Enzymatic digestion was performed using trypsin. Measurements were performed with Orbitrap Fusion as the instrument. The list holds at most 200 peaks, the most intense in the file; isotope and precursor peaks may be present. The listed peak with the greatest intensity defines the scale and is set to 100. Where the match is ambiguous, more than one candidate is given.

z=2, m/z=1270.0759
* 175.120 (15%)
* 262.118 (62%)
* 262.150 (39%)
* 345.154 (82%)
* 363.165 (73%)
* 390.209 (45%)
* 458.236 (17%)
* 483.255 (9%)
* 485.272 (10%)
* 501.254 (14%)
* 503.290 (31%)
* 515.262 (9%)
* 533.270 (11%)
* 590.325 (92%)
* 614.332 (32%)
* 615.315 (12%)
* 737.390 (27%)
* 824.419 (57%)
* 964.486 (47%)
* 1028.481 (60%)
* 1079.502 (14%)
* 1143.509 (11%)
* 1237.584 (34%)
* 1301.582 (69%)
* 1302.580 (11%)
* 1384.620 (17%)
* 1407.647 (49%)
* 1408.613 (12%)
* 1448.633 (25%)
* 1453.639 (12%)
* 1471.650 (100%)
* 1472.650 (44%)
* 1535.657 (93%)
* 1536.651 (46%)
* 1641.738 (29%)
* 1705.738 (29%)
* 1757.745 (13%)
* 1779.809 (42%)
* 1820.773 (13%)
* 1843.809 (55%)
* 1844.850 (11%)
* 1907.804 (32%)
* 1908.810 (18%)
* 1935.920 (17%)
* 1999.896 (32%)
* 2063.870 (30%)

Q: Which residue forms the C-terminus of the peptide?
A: That is arginine (R).

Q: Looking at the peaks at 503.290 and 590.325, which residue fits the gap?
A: With a residue mass of 87.032, serine (S) matches the gap of 87.035.

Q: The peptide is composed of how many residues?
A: It has 24 residues.

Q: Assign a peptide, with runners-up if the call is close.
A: FNTIGVSDGISM[Oxidation]GTDGM[Oxidation]SFSLQSR [very strong, 99%]

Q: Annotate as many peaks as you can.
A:
1471.650 → y14-64
1535.657 → y14
590.325 → y5
345.154 → b3-18
363.165 → b3
1301.582 → y12
262.118 → b2
1028.481 → y9
824.419 → y7
1843.809 → y18-64
964.486 → y9-64
1536.651 → y14 isotope
390.209 → y3
1472.650 → y14-64 isotope
262.150 → y2
1237.584 → y12-64
1907.804 → y18
1999.896 → y20-64
614.332 → b6-18
503.290 → y4
1705.738 → y16
737.390 → y6
1908.810 → y18 isotope
1384.620 → y13-64
458.236 → b4-18
175.120 → y1
1079.502 → y10-64
1820.773 → y17
615.315 → b6-17
1143.509 → y10
1302.580 → y12 isotope
533.270 → b5
515.262 → b5-18

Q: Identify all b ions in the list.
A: b2, b3 and b5.

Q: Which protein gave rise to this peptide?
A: dihydroxy-acid dehydratase (CHLRE_03g206600v5, A8IX80), residues 119 to 142.